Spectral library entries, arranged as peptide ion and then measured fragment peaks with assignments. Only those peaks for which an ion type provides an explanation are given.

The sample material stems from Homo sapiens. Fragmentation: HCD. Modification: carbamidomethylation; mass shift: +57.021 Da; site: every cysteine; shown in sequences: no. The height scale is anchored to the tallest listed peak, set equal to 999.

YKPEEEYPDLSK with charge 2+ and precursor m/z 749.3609
129.102	501	y1-18
130.086	31	y1-17
136.076	65	Imm-Y
147.113	59	y1
199.108	43	internal PE-28
201.124	41	internal LS
213.087	36	internal PD
227.103	62	internal PE
229.118	28	internal DL
234.145	97	y2
275.138	40	b2-17
292.166	52	b2
347.228	42	y3
356.145	42	internal PEE
444.246	999	y4-18
485.187	47	internal PEEE
559.309	182	y5
603.781	61	y10(2+)
648.251	54	internal PEEEY
722.372	58	y6
851.417	31	y7
980.456	50	y8
1109.497	39	y9
1206.554	155	y10
How sure: high

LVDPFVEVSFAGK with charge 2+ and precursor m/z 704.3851
102.055	71	Imm-E
120.081	651	Imm-F
129.102	85	y1-18
147.113	74	y1
185.091	129	internal DP-28
185.165	999	a2
201.123	159	internal VE-28
204.135	136	y2
213.087	118	internal DP
213.159	381	b2
217.134	242	internal PF-28
229.118	150	internal VE
245.128	250	internal PF
275.171	81	y3
328.187	245	b3
344.196	136	internal PFV
360.153	283	internal DPF
422.239	103	y4
459.224	100	internal VDPF
473.239	130	internal PFVE
509.273	255	y5
540.790	355	y10(2+)
572.305	86	b5
608.340	191	y6
719.366	68	y7-18
737.382	496	y7
836.453	469	y8
983.520	277	y9
1080.574	511	y10
1195.599	384	y11
How sure: high

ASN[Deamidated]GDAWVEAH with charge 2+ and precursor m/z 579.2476
110.072	238	Imm-H
131.082	590	a2
145.060	168	internal N[Deamidated]G-28
156.077	630	y1
159.076	666	b2
159.092	175	Imm-W
173.056	159	internal N[Deamidated]G
173.092	160	internal EA-28
201.087	167	internal EA
227.114	574	y2
288.083	430	internal N[Deamidated]GD
331.123	157	b4
338.146	188	y3-18
356.157	615	y3
359.121	195	internal N[Deamidated]GDA
375.115	155	internal SN[Deamidated]GD
428.141	231	b5-18
455.225	999	y4
543.727	420	y10(2+)
641.304	984	y5
712.340	575	y6
827.368	338	y7
884.384	276	y8
999.418	814	y9
How sure: high